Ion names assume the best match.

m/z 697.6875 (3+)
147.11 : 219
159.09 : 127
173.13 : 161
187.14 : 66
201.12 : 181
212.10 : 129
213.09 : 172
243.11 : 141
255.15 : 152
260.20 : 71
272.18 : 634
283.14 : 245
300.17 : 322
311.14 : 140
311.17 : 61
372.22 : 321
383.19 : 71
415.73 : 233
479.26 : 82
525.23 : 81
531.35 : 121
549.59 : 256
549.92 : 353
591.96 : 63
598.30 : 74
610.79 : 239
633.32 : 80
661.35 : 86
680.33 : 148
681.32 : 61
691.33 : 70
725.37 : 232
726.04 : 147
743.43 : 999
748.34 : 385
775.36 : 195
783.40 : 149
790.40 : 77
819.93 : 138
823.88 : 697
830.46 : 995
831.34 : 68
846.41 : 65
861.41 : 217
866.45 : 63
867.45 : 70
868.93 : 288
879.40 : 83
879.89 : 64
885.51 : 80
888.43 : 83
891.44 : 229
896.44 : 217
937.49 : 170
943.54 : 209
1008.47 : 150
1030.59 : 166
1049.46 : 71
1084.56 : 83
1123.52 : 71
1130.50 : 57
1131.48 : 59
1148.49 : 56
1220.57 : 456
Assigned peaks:
147.11,y1
159.09,imm W
173.13,int SL-CO
187.14,y3++
201.12,int SL
212.10,int PN
213.09,int PD
260.20,y2
272.18,a2
300.17,b2
372.22,y7++
415.73,y8++
531.35,y5
598.30,b5
743.43,y7
830.46,y8
896.44,y17++
943.54,y9
1030.59,y10
1130.50,b10-H2O
1131.48,b10-NH3
1148.49,b10
Sequences that fit: {"WLPNSTTTC(+57.02)SLSPDSAILK": "99%"}
Modified residues: carbamidomethylation on C9 | Elemental formula: C91H147N23O31S | Matched intensity: 46% | Protein match: Zinc finger protein 827 (ZNF827, Q17R98) | Taxon: Homo sapiens | Residues the ladder does not order: W1-L2, P3-S5, T6-C9, P13-D14, S15-A16

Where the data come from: Source organism: Homo sapiens. Experimental condition: strain: U2OS; treatment: untreated; time: 0 h; extract: His10-SUMO-2 conjugate purification (denaturing). Peptides were generated by digestion with trypsin. Fragmentation used: HCD.